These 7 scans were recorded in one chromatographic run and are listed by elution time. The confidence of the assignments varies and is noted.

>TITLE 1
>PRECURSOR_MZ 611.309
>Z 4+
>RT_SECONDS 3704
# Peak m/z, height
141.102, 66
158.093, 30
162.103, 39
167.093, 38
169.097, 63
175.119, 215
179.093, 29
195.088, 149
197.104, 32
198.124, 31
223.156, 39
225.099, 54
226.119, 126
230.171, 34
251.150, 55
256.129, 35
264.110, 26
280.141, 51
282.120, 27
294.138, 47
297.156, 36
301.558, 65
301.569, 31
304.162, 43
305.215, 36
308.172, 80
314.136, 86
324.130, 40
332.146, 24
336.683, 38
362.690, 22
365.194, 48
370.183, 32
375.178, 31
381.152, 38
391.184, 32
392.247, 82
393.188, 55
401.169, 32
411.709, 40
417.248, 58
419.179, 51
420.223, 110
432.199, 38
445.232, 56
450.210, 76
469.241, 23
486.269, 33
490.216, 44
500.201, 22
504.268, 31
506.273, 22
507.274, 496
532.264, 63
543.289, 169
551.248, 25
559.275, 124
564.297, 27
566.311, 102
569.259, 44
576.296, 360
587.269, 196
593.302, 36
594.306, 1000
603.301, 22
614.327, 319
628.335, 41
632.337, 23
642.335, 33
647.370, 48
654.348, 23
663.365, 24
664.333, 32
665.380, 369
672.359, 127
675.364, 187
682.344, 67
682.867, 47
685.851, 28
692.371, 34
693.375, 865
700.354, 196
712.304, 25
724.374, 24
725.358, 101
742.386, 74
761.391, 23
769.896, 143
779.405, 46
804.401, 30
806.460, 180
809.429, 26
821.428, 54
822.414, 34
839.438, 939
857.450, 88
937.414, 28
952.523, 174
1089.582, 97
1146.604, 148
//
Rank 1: [+304.2071]-SDSVLPASHGHLPQAGS[+79.9663]LER
ID confidence: 99%
Close rivals: n/a
Formula: C95[13C]7H166N29[15N]2O36P
Intensity explained: 78%
Source protein: Misshapen-like kinase 1 (Mink1, Q9JM52)
Position in protein: 713-732
Labelled peaks: 175.119 = y(1), 304.162 = y(2), 417.248 = y(3), 712.304 = y(6), 937.414 = y(8), 392.247 = b(1), 507.274 = b(2), 594.306 = b(3), 693.375 = b(4), 806.460 = b(5), 628.335 = b(10)^2, 158.093 = y(1)-NH3, 486.269 = y(4)-H3PO4, 543.289 = y(5)-H3PO4, 614.327 = y(6)-H3PO4, 742.386 = y(7)-H3PO4, 839.438 = y(8)-H3PO4, 420.223 = y(8)-H3PO4^2, 952.523 = y(9)-H3PO4, 1089.582 = y(10)-H3PO4, 1146.604 = y(11)-H3PO4, 642.335 = y(12)-H3PO4^2, 685.851 = y(13)-H3PO4^2, 769.896 = y(15)-H3PO4^2, 576.296 = b(3)-H2O, 675.364 = b(4)-H2O, 857.450 = b(14)-NH3^2, 566.311 = a(3), 665.380 = a(4), 141.102 = internal-PA-CO, 167.093 = internal-HG-CO, 169.097 = internal-PA, 195.088 = internal-HG, 197.104 = internal-SH-CO, 198.124 = internal-PQ-CO, 223.156 = internal-HL-CO, 225.099 = internal-SH, 226.119 = internal-PQ, 251.150 = internal-HL, 256.129 = internal-PAS, 264.110 = internal-SHG-H2O, 282.120 = internal-SHG, 297.156 = internal-PQA, 308.172 = internal-GHL, 332.146 = internal-HGH, 393.188 = internal-PASH, 419.179 = internal-SHGH, 445.232 = internal-HGHL, 450.210 = internal-PASHG, 587.269 = internal-PASHGH, 305.215 = cleaved tag

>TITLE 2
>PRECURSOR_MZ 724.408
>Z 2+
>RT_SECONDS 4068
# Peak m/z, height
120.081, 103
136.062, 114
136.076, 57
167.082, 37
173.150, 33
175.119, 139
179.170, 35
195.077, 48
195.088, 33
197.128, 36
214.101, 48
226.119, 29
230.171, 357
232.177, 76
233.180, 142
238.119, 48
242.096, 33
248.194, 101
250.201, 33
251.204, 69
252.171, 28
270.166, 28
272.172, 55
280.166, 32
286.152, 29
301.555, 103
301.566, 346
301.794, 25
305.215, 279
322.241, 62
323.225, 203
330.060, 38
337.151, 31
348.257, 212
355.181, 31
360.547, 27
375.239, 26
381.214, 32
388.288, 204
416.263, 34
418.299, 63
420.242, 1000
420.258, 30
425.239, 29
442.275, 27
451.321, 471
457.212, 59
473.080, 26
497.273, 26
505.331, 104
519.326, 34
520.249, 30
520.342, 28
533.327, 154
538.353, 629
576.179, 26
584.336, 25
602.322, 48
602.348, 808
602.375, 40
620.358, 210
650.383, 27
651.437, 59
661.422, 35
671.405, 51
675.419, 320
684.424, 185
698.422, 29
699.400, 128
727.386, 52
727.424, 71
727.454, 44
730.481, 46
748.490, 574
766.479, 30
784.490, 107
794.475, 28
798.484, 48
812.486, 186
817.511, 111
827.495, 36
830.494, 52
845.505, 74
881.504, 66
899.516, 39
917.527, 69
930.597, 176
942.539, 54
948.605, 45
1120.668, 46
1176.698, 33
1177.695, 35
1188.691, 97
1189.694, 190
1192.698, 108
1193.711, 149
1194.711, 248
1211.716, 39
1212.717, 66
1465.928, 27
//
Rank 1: [+304.2071]-DLS[+79.9663]PISK[+304.2071]
ID confidence: 99%
Close rivals: n/a
Formula: C49[13C]14H109N10[15N]4O21P
Intensity explained: 46%
Source protein: Voltage-dependent calcium channel gamma-3 subunit (Cacng3, Q9JJV5)
Position in protein: 246-252
Labelled peaks: 451.321 = y(1), 538.353 = y(2), 651.437 = y(3), 748.490 = y(4), 420.242 = b(1), 533.327 = b(2), 520.342 = y(2)-H2O, 730.481 = y(4)-H2O, 817.511 = y(5)-H3PO4, 930.597 = y(6)-H3PO4, 602.348 = b(3)-H3PO4, 699.400 = b(4)-H3PO4, 812.486 = b(5)-H3PO4, 899.516 = b(6)-H3PO4, 505.331 = a(2), 675.419 = precursor-H3PO4^2, 305.215 = cleaved tag

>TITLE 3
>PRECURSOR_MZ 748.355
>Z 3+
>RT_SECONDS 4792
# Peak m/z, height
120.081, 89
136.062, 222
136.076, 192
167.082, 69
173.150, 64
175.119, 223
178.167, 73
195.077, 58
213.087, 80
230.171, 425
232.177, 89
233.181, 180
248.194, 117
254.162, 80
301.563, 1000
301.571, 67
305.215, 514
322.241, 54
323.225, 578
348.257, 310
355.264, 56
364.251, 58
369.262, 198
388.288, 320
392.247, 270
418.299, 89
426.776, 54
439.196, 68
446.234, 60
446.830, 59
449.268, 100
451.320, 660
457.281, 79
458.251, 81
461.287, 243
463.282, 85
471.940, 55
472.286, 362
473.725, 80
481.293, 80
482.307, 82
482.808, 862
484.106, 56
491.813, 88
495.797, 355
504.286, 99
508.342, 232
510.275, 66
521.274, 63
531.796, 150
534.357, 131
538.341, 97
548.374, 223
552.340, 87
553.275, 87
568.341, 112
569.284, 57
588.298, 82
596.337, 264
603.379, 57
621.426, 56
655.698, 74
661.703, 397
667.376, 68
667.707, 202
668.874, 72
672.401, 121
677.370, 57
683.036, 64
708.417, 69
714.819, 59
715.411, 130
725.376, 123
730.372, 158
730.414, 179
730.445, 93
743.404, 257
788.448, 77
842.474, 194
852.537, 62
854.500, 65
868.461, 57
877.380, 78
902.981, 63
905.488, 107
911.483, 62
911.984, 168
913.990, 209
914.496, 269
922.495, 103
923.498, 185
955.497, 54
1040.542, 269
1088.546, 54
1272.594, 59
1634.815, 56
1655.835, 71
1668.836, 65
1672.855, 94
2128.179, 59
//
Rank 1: [+304.2071]-SGFFVES[+79.9663]PRS[+79.9663]SM[+15.9949]K[+304.2071]
ID confidence: 55%
Close rivals: [+304.2071]-SGFFVES[+79.9663]PRSS[+79.9663]M[+15.9949]K[+304.2071] (45%)
Positional isomers that this scan does not fully resolve.
Source protein: Potassium voltage-gated channel subfamily B member 1 (Kcnb1, Q03717)
Position in protein: 649-661
Labelled peaks for the leading candidate: 451.320 = y(1), 553.275 = y(6)^2, 392.247 = b(1), 449.268 = b(2), 596.337 = b(3), 743.404 = b(4), 842.474 = b(5), 534.357 = y(2)-CH4SO, 667.376 = y(3)-H2O, 504.286 = y(6)-H3PO4^2, 521.274 = y(6)-CH4SO^2, 1040.542 = b(7)-H3PO4, 364.251 = a(1), 568.341 = a(3), 715.411 = a(4), 120.081 = imm(F), 305.215 = cleaved tag

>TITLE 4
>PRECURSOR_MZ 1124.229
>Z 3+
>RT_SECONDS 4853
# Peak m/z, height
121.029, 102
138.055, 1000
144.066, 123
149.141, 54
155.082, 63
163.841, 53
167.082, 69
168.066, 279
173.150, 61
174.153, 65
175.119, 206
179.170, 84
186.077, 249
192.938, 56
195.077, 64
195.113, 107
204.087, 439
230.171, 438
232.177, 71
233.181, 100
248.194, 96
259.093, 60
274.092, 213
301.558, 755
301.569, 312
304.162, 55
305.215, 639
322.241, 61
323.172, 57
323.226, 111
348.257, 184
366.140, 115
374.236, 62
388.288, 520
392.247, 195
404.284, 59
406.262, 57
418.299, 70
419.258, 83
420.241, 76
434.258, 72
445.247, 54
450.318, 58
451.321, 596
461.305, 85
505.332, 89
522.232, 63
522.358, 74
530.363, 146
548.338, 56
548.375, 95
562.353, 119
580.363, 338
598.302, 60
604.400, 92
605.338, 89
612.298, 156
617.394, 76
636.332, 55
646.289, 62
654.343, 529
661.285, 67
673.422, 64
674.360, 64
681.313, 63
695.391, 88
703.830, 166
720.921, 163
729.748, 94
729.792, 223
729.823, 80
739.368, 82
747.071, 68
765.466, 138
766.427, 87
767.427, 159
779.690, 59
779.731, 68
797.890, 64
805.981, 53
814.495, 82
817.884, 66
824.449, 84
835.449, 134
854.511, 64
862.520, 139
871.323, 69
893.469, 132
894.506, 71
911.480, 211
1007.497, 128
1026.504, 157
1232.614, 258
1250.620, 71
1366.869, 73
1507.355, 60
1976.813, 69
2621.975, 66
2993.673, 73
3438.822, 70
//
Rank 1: [+304.2071]-SFDLGSPK[+304.2071]PGDETTPQGDS[+79.9663]ADEK[+304.2071]
ID confidence: 98%
Close rivals: n/a
Formula: C123[13C]21H228N29[15N]6O54P
Intensity explained: 28%
Source protein: Kalirin (Kalrn, A2CG49)
Position in protein: 1771-1793
Labelled peaks: 451.321 = y(1), 580.363 = y(2), 695.391 = y(3), 766.427 = y(4), 392.247 = b(1), 654.343 = b(3), 767.427 = b(4), 824.449 = b(5), 911.480 = b(6), 720.921 = b(8)^2, 562.353 = y(2)-H2O, 835.449 = y(5)-H3PO4, 1007.497 = y(7)-H3PO4, 1232.614 = y(9)-H3PO4, 636.332 = b(3)-H2O, 893.469 = b(6)-H2O, 617.394 = internal-SPK[+304.2071], 305.215 = cleaved tag

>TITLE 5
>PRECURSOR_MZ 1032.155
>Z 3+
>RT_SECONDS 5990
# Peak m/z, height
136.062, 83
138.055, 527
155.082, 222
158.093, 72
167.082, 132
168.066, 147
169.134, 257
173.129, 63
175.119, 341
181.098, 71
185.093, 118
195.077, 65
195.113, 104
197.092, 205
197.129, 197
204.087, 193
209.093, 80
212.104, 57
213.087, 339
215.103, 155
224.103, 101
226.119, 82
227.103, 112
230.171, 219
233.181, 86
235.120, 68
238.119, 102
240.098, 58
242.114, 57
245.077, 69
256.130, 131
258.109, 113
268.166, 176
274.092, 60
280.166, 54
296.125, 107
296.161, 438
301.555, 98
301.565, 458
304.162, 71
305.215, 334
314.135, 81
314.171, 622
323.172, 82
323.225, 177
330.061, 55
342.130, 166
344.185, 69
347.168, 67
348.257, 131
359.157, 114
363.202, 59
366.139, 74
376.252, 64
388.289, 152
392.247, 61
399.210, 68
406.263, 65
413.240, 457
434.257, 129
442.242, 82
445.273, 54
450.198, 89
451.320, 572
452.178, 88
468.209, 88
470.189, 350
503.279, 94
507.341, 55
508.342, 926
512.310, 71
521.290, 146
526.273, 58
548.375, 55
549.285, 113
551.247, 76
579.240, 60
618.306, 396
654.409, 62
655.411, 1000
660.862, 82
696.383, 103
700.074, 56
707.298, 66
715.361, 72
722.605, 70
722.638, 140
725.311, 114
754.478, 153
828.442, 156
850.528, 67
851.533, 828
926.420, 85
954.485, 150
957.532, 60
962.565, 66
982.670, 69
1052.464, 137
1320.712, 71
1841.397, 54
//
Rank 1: [+304.2071]-EDS[+79.9663]PLGS[+79.9663]PGSQPGTPDEQPVFGK[+304.2071]
ID confidence: 90%
Close rivals: n/a
Formula: C116[13C]14H204N28[15N]4O50P2
Intensity explained: 41%
Source protein: Ermin (Ermn, Q5EBJ4)
Position in protein: 221-243
Labelled peaks: 451.320 = y(1), 508.342 = y(2), 655.411 = y(3), 754.478 = y(4), 851.533 = y(5), 1320.712 = y(9), 660.862 = y(9)^2, 434.257 = b(1), 549.285 = b(2), 926.420 = b(5), 962.565 = y(6)-NH3, 618.306 = b(3)-H3PO4, 715.361 = b(4)-H3PO4, 828.442 = b(5)-H3PO4, 1052.464 = b(7)-H3PO4, 406.263 = a(1), 521.290 = a(2), 224.103 = internal-PGS-H2O, 238.119 = internal-PGT-H2O, 242.114 = internal-PGS, 256.130 = internal-PGT, 268.166 = internal-PLG, 296.125 = internal-TPD-H2O, 314.135 = internal-TPD, 342.130 = internal-PDE, 468.209 = internal-PGTPD, 470.189 = internal-PDEQ, 305.215 = cleaved tag

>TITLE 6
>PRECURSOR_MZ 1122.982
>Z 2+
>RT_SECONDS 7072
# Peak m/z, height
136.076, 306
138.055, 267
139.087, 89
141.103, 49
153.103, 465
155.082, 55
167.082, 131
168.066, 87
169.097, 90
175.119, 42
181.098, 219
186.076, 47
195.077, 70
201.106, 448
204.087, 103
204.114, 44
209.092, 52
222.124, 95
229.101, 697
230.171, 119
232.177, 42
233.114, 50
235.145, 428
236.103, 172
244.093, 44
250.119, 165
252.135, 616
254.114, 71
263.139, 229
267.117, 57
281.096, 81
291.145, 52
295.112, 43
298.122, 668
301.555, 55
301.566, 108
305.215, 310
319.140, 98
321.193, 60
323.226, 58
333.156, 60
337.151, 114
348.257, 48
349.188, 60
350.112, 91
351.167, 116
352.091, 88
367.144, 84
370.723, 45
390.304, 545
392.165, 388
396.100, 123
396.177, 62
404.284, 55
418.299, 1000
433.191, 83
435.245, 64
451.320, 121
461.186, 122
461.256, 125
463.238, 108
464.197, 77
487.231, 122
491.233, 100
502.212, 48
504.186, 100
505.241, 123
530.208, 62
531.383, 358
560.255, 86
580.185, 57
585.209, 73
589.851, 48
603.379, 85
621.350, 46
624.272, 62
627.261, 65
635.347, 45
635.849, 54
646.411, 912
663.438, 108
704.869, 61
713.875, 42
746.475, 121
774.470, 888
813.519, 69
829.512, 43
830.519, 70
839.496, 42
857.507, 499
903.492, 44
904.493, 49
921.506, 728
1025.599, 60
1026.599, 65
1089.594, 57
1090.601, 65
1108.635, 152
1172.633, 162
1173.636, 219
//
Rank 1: [+304.2071]-ILDQM[+15.9949]PAT[+79.9663]PSS[+79.9663]PMYVD
ID confidence: 85%
Close rivals: [+304.2071]-ILDQM[+15.9949]PAT[+79.9663]PS[+79.9663]SPMYVD (5%)
Positional isomers that this scan does not fully resolve.
Formula: C85[13C]7H148N18[15N]2O36P2S2
Intensity explained: 45%
Source protein: Dual specificity mitogen-activated protein kinase kinase 4 (Map2k4, P47809)
Position in protein: 382-397
Labelled peaks for the leading candidate: 233.114 = y(2), 396.177 = y(3), 624.272 = y(5), 418.299 = b(1), 531.383 = b(2), 646.411 = b(3), 774.470 = b(4), 921.506 = b(5), 1089.594 = b(7), 857.507 = b(5)-CH4SO, 903.492 = b(5)-H2O, 1025.599 = b(7)-CH4SO, 1172.633 = b(8)-H3PO4, 390.304 = a(1), 746.475 = a(4), 350.112 = internal-PAT[+79.9663], 352.091 = internal-PSS[+79.9663], 392.165 = internal-PMY, 396.100 = internal-S[+79.9663]PM, 491.233 = internal-PMYV, 580.185 = internal-PSS[+79.9663]PM, 136.076 = imm(Y), 305.215 = cleaved tag, 904.493 = b(5)-H2O isotope, 1026.599 = b(7)-CH4SO isotope, 1090.601 = b(7) isotope, 1173.636 = b(8)-H3PO4 isotope

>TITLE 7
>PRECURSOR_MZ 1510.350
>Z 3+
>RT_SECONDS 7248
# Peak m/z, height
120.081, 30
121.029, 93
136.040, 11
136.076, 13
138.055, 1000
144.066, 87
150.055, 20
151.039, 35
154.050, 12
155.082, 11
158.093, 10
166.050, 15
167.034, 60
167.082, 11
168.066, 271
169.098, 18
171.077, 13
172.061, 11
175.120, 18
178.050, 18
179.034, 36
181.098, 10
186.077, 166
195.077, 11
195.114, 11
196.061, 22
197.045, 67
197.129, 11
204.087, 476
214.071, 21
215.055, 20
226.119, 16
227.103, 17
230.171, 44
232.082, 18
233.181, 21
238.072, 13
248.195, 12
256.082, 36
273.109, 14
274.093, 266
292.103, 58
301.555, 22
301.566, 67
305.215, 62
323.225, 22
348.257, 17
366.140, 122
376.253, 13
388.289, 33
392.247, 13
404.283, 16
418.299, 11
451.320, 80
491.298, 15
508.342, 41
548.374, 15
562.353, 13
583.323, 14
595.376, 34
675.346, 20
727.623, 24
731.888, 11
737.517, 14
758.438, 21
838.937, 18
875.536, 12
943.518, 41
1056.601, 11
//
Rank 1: [+304.2071]-K[+304.2071]EDS[+79.9663]DDSLVDYGEGVNGQFNEDGS[+79.9663]FIGQYSGK[+304.2071]
ID confidence: 50%
Close rivals: [+304.2071]-K[+304.2071]EDSDDS[+79.9663]LVDYGEGVNGQFNEDGS[+79.9663]FIGQYSGK[+304.2071] (15%); [+304.2071]-K[+304.2071]EDSDDSLVDY[+79.9663]GEGVNGQFNEDGS[+79.9663]FIGQYSGK[+304.2071] (10%); [+304.2071]-K[+304.2071]EDS[+79.9663]DDS[+79.9663]LVDYGEGVNGQFNEDGSFIGQYSGK[+304.2071] (5%); none of these (20%)
Positional isomers that this scan does not fully resolve.
Source protein: Neuronal cell adhesion molecule (Nrcam, Q810U4)
Position in protein: 1200-1231
Labelled peaks for the leading candidate: 451.320 = y(1), 508.342 = y(2), 595.376 = y(3), 758.438 = y(4), 943.518 = y(6), 1056.601 = y(7), 737.517 = b(1), 491.298 = b(3)^2, 583.323 = b(5)-H3PO4^2, 120.081 = imm(F), 136.076 = imm(Y), 305.215 = cleaved tag

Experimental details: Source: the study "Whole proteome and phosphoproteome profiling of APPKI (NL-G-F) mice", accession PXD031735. The sample is from Mus musculus. Brain proteome and phosphoproteome of APP knock-in (NL-G-F) mice were profiled with TMT labelling and compared with wild type controls to understand molecular changes in amyloid pathology. The sample: material: brain. Cleaved with trypsin. The instrument was Q Exactive HF, and the fragmentation method was HCD.